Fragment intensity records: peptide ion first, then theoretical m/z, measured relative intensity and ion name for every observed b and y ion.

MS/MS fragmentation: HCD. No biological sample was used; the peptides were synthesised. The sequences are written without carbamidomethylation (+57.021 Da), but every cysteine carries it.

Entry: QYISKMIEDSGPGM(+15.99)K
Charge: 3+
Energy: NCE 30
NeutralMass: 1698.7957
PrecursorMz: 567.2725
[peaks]
147.113 : 725 y1,
224.615 : 222 y4++,
292.129 : 99 b2,
294.148 : 82 y2,
296.642 : 68 y6++,
351.170 : 100 y3,
448.222 : 642 y4,
475.218 : 247 y9++,
505.244 : 590 y5,
592.276 : 775 y6,
604.786 : 284 y11++,
648.302 : 858 y12++,
704.844 : 538 y13++,
707.303 : 979 y7,
786.376 : 123 y14++,
836.345 : 999 y8,
949.430 : 578 y9,
1080.470 : 350 y10

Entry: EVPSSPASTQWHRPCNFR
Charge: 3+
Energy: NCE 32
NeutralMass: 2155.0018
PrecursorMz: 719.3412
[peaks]
175.119 : 120 y1,
229.118 : 62 b2,
425.211 : 20 y6++,
493.741 : 17 y7++,
650.809 : 22 y9++,
693.314 : 84 y5,
701.333 : 127 y10++,
744.849 : 229 y11++,
780.368 : 130 y12++,
828.894 : 999 y13++,
872.410 : 469 y14++,
915.926 : 496 y15++,
964.453 : 754 y16++,
986.474 : 88 y7

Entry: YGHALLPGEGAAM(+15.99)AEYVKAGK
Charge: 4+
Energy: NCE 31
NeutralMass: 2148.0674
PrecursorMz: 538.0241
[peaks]
147.113 : 69 y1,
204.134 : 119 y2,
251.671 : 11 y5++,
271.640 : 17 b5++,
275.171 : 224 y3,
328.182 : 33 b6++,
333.203 : 65 y6++,
358.151 : 103 b3,
361.855 : 52 y10+++,
376.708 : 66 b7++,
385.534 : 31 y11+++,
397.724 : 30 y7++,
403.266 : 226 y4,
404.541 : 16 y12+++,
405.219 : 74 b8++,
429.188 : 191 b4,
433.243 : 92 y8++,
469.740 : 54 b9++,
498.251 : 98 b10++,
498.913 : 651 y15+++,
502.335 : 163 y5,
506.760 : 208 y9++,
533.769 : 91 b11++,
542.272 : 999 b5,
542.279 : 999 y10++,
569.288 : 27 b12++,
574.303 : 158 y17+++,
577.797 : 87 y11++,
606.308 : 421 y12++,
642.806 : 18 b13++,
655.356 : 960 b6,
665.398 : 313 y6,
670.829 : 101 y13++,
699.340 : 354 y14++,
747.867 : 324 y15++,
794.441 : 171 y7,
809.430 : 88 b8,
865.478 : 225 y8,
938.473 : 27 b9,
995.495 : 22 b10,
1012.513 : 39 y9,
1083.550 : 39 y10,
1211.609 : 11 y12

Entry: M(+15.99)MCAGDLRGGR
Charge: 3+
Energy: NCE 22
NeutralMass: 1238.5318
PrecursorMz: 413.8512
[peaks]
175.119 : 40 y1,
279.083 : 68 b2,
279.677 : 999 y5++,
289.162 : 9 y3,
337.191 : 13 y6++,
365.701 : 127 y7++,
401.220 : 448 y8++,
439.114 : 61 b3,
481.235 : 989 y9++,
546.755 : 291 y10++,
682.199 : 66 b6

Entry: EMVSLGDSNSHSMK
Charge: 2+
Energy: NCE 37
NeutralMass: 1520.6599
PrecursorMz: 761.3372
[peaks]
147.113 : 169 y1,
261.090 : 999 b2,
278.153 : 71 y2,
360.159 : 90 b3,
365.185 : 261 y3,
447.191 : 54 b4,
453.193 : 39 y8++,
481.703 : 33 y9++,
502.244 : 361 y4,
581.761 : 48 y11++,
589.276 : 203 y5,
703.319 : 99 y6,
790.351 : 397 y7,
905.378 : 152 y8,
962.400 : 868 y9,
1075.484 : 290 y10,
1162.516 : 530 y11,
1261.584 : 132 y12

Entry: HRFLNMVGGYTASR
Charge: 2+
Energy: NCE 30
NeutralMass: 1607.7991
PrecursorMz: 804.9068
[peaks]
175.119 : 962 y1,
294.167 : 507 b2,
588.293 : 137 b10++,
711.342 : 379 y7,
736.377 : 239 y13++,
810.410 : 291 y8,
898.472 : 216 b7,
941.451 : 270 y9,
1055.494 : 315 y10,
1175.578 : 211 b10,
1315.646 : 999 y12

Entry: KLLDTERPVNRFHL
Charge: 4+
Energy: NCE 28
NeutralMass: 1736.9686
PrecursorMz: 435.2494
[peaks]
132.102 : 168 y1,
242.186 : 28 b2,
269.161 : 25 y2,
346.870 : 16 y8+++,
355.270 : 9 b3,
389.884 : 11 y9+++,
416.229 : 21 y3,
423.567 : 490 y10+++,
428.748 : 13 b7++,
441.589 : 34 b11+++,
441.751 : 51 y7++,
461.909 : 63 y11+++,
470.297 : 71 b4,
490.612 : 23 b12+++,
499.604 : 525 y12+++,
519.801 : 27 y8++,
536.299 : 362 b13+++,
537.298 : 378 y13+++,
584.323 : 32 y9++,
634.847 : 249 y10++,
692.360 : 999 y11++,
748.902 : 305 y12++,
882.494 : 9 y7